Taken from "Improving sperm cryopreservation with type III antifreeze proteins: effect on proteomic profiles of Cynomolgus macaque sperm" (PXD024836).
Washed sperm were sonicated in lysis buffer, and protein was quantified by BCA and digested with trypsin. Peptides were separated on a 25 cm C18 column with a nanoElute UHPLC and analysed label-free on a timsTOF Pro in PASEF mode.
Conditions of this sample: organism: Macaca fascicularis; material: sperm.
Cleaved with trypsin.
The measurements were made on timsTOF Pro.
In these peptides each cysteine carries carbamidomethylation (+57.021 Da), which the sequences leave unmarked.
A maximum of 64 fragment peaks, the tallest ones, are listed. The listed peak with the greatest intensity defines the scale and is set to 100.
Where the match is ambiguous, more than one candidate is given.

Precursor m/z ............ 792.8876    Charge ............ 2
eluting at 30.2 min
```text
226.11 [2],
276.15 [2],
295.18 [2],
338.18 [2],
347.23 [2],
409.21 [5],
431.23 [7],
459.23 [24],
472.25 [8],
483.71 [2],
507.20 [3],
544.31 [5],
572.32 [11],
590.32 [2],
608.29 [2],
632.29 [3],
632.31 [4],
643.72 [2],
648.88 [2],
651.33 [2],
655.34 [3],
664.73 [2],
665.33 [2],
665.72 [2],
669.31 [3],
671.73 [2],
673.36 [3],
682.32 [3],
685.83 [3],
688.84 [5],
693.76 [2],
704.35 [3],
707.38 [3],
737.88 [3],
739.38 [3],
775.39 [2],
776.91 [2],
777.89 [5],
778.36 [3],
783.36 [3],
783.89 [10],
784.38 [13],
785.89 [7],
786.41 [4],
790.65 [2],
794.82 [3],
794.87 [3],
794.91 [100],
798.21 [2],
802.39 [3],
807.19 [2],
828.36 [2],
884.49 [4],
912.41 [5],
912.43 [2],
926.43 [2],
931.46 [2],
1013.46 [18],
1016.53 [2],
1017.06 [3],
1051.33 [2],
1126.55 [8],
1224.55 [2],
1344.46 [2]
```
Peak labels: 338.18 (y2), 409.21 (y3), 682.32 (y5), 783.36 (y6), 912.43 (y7), 1013.46 (y8), 1126.55 (y9), 632.31 (y10(2+)), 688.84 (y11(2+)), 459.23 (b4), 572.32 (b5), 673.36 (b6), 802.39 (b7), 655.34 (b6-H2O), 431.23 (a4), 783.89 (precursor-H2O(2+)), 784.38 (precursor-NH3(2+))
Peptide matches:
1. (-18.01)-EPLHITETCLAYR (confidence 70%)
Measured neutral mass: 1583.761 Da